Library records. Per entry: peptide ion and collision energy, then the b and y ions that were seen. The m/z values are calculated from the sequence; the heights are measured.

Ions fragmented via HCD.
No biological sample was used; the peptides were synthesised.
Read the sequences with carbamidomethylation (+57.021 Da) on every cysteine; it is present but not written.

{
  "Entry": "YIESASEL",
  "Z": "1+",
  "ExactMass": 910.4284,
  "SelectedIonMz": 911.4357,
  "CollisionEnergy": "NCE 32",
  "ms2": [[132.102, 2, "y1"], [261.145, 7, "y2"], [277.155, 100, "b2"], [348.177, 14, "y3"], [406.197, 44, "b3"], [419.214, 3, "y4"], [493.229, 23, "b4"], [506.246, 5, "y5"], [564.266, 10, "b5"], [651.298, 6, "b6"], [780.341, 3, "b7"]]
}

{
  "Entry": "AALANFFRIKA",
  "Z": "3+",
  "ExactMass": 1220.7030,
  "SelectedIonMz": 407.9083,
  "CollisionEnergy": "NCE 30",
  "ms2": [[143.081, 68, "b2"], [218.150, 19, "y2"], [256.166, 18, "b3"], [331.234, 6, "y3"], [391.240, 24, "y6²⁺"], [448.261, 59, "y7²⁺"], [483.780, 82, "y8²⁺"], [487.335, 22, "y4"], [540.322, 31, "y9²⁺"], [575.840, 9, "y10²⁺"], [634.404, 85, "y5"], [781.472, 81, "y6"], [895.515, 100, "y7"], [966.552, 63, "y8"]]
}

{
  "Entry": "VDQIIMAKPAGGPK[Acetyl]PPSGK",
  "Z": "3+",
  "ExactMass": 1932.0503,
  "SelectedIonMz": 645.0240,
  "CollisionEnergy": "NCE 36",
  "ms2": [[147.113, 10, "y1"], [204.134, 6, "y2"], [215.103, 16, "b2"], [291.166, 1, "y3"], [343.161, 51, "b3"], [376.719, 4, "y7²⁺"], [388.219, 15, "y4"], [456.245, 8, "b4"], [485.272, 100, "y5"], [517.785, 16, "y11²⁺"], [581.833, 14, "y12²⁺"], [617.351, 5, "y13²⁺"], [655.377, 2, "y6"], [682.871, 9, "y14²⁺"], [739.413, 12, "y15²⁺"], [752.430, 9, "y7"], [809.452, 8, "y8"], [866.473, 17, "y9"], [937.510, 9, "y10"], [1034.563, 90, "y11"], [1162.658, 5, "y12"], [1233.695, 6, "y13"], [1364.735, 2, "y14"]]
}

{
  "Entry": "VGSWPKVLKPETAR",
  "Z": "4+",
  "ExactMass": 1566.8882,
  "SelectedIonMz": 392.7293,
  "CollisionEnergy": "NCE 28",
  "ms2": [[157.097, 4, "b2"], [175.119, 5, "y1"], [287.153, 52, "y5²⁺"], [347.204, 10, "y3"], [351.201, 6, "y6²⁺"], [380.236, 19, "y10³⁺"], [407.743, 2, "y7²⁺"], [442.263, 15, "y11³⁺"], [457.277, 10, "y8²⁺"], [471.273, 8, "y12³⁺"], [476.246, 10, "y4"], [490.281, 100, "y13³⁺"], [521.324, 12, "y9²⁺"], [569.851, 84, "y10²⁺"], [573.299, 66, "y5"], [655.356, 7, "b6"], [662.890, 9, "y11²⁺"], [701.394, 7, "y6"], [814.478, 7, "y7"], [913.547, 7, "y8"]]
}

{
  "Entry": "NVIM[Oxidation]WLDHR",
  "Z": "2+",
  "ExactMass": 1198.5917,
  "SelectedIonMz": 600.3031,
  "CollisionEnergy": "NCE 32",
  "ms2": [[175.119, 16, "y1"], [214.119, 70, "b2"], [312.178, 100, "y2"], [327.203, 21, "b3"], [363.688, 3, "y5²⁺"], [427.205, 14, "y3"], [437.205, 15, "y6²⁺"], [474.238, 8, "b4"], [493.747, 26, "y7²⁺"], [540.289, 18, "y4"], [543.282, 4, "y8²⁺"], [660.317, 2, "b5"], [726.368, 49, "y5"], [773.401, 1, "b6"], [873.404, 39, "y6"], [986.488, 30, "y7"]]
}